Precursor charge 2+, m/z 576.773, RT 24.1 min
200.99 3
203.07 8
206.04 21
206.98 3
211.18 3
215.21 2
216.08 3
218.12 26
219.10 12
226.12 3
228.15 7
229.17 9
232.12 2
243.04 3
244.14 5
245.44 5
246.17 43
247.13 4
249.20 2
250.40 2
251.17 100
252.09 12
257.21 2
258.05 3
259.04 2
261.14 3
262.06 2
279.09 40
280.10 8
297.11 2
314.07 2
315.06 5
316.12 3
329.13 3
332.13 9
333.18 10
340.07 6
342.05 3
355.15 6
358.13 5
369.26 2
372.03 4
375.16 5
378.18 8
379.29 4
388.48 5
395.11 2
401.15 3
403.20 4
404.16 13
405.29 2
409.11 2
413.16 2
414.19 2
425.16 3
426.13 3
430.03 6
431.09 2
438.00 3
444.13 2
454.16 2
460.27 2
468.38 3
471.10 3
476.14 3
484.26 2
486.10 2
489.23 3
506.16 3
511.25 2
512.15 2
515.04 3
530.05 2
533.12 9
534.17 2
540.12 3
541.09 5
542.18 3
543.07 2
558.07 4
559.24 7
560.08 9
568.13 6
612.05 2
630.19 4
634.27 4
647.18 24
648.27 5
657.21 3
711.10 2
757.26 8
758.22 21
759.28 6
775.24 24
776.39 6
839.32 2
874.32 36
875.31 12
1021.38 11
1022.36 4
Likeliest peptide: MFVQNEADAK
Posterior probability: 0.99
Alternative assignments: -
PTMs: none; Calculated monoisotopic mass: 1151.5281 Da; Intensity explained: 52%; Bond coverage: 8 of 9; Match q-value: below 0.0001; Source protein: UPF0173 protein YddR (yddR, P96655); Measured neutral mass: 1151.531 Da; Order not fixed by the main ion series: A9-K10
Interpreted peaks:
- 218.12: y2
- 251.17: a2
- 279.09: b2
- 333.18: y3
- 378.18: b3
- 404.16: y4
- 405.29: y4 isotope
- 489.23: b4-NH3
- 506.16: b4
- 533.12: y5
- 534.17: y5 isotope
- 630.19: y6-NH3
- 647.18: y6
- 648.27: y6 isotope
- 757.26: y7-H2O
- 758.22: y7-NH3
- 759.28: y7-NH3 isotope
- 775.24: y7
- 776.39: y7 isotope
- 874.32: y8
- 875.31: y8 isotope
- 1021.38: y9
- 1022.36: y9 isotope

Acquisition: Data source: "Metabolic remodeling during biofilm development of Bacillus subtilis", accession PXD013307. Biological source: Bacillus subtilis subsp. subtilis NCIB 3610 = ATCC 6051 = DSM 10. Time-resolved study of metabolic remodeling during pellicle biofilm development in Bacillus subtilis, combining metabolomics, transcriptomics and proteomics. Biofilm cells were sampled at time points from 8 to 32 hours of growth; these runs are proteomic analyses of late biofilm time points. Conditions of this sample: strain: NCIB 3610; material: pellicle biofilm cells; time: 32 h. Protein digestion was performed with trypsin. The technique used to fragment the peptides was HCD. MS2 resolution: low (0.5 m/z tolerance).